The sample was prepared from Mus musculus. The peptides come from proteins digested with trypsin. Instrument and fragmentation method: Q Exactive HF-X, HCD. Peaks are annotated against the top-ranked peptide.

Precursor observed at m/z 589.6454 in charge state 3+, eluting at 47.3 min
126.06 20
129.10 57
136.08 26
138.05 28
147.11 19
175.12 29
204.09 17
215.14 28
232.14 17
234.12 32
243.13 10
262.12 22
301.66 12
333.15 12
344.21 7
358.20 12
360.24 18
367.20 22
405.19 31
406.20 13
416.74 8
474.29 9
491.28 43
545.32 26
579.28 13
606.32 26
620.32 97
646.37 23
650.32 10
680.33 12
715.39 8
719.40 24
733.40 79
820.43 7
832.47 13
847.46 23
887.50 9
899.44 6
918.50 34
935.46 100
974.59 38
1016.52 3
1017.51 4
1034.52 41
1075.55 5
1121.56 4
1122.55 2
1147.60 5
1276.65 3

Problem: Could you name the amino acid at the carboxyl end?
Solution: R, arginine.

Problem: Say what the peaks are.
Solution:
175.12 y1 +R
232.14 y2 +G
360.24 y3 +K
491.28 y4 +M
620.32 y5 +E
832.47 y7 +VI
416.74 y7²⁺
1121.56 y10 +SSD
474.29 b4
545.32 b5 +A
646.37 b6 +T
733.40 b7 +S
367.20 b7²⁺
820.43 b8 +S
935.46 b9 +D
1034.52 b10 +V
1147.60 b11 +I
1276.65 b12 +E
301.66 y5-H2O²⁺
715.39 b7-H2O
358.20 b7-H2O²⁺
1016.52 b10-H2O
215.14 int. IE-CO
243.13 int. IE
1017.51 b10-H2O+i

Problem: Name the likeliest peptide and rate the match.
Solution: RLGFATSSDVIEMKGR 99%

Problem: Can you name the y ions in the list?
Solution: y1, y2, y3, y4, y5, y7 and y10.

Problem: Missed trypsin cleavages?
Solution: Yes, 2; the enzyme did not cut after R1 and K14.